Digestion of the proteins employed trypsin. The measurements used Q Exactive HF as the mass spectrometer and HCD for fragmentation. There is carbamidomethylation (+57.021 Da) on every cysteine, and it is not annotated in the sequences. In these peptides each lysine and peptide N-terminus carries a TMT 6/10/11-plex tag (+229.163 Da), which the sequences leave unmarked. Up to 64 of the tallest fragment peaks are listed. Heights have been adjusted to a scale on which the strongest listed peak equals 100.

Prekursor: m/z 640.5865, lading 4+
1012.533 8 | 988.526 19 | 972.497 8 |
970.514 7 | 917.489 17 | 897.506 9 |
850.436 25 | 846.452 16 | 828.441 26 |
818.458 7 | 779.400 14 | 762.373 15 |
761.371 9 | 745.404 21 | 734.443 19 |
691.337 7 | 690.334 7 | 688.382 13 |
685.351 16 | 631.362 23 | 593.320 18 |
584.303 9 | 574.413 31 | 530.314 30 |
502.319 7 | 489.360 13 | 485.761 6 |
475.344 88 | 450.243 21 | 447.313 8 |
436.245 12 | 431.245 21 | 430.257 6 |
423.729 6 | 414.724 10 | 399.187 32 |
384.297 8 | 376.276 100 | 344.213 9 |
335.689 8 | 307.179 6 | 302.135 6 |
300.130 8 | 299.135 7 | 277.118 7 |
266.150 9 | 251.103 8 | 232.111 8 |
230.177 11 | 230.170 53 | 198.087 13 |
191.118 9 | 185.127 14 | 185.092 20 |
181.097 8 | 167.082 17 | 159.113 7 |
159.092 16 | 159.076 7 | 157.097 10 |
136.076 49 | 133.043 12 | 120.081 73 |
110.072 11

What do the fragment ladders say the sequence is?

Neutral precursor mass: 2558.317 Da, from m/z 640.5865 at charge 4+.

The y series goes from the C-terminus, and its starting value is water plus a proton (19.018):
y1 376.276: +357.258 = K(+229.16)
y2 475.344: +99.068 = V
y3 574.413: +99.069 = V
y4 734.443: +160.030 = C(+57.02)
y5 897.506: +163.063 = Y
y6 1012.533: +115.027 = D
Final y -> MH+: 1546.79 = residues not identified by this step

b series, N-terminal end first, starting from the mass of a proton (1.007):
b1 344.213: +343.206 = N with the terminal +229.16
b2 431.245: +87.032 = S
b3 530.314: +99.069 = V
b4 631.362: +101.048 = T
b5 688.382: +57.020 = G
b6 745.404: +57.022 = G
b7 846.452: +101.048 = T
b8 917.489: +71.037 = A
b9 988.526: +71.037 = A

Across the two ladders, b 988.526 to the complement of y 1012.533: 559.27 = residues not identified by this step

Putting the steps together: NSVTGGTAA<gap 559.27>DYCVVK. This is not a full sequence.

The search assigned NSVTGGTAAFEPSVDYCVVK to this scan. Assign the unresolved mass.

FEPSV accounts for the 559.27 gap (calc. 559.264).
The whole peptide comes to 2558.309 Da, against 2558.317 measured.

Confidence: confident
Fragment assignments:
| m/z | ion |
|---|---|
| 376.276 | y1 |
| 475.344 | y2 |
| 120.081 | F immonium |
| 230.170 | cleaved tag |
| 136.076 | Y immonium |
| 399.187 | internal PSVD |
| 574.413 | y3 |
| 530.314 | b3 |
| 828.441 | b7-H2O |
| 631.362 | b4 |
| 431.245 | b2 |
| 745.404 | b6 |
| 185.092 | internal PS |
| 734.443 | y4 |
| 988.526 | b9 |
| 167.082 | internal PS-H2O |
| 917.489 | b8 |
| 846.452 | b7 |
| 688.382 | b5 |
| 133.043 | C(cam) immonium |
| 157.097 | internal PS-CO |
| 344.213 | b1 |
| 897.506 | y5 |
| 1012.533 | y6 |
| 277.118 | internal FE |
| 159.076 | internal TG |
| 502.319 | a3 |
| 818.458 | a7 |
| 970.514 | b9-H2O |
| 302.135 | internal SVD |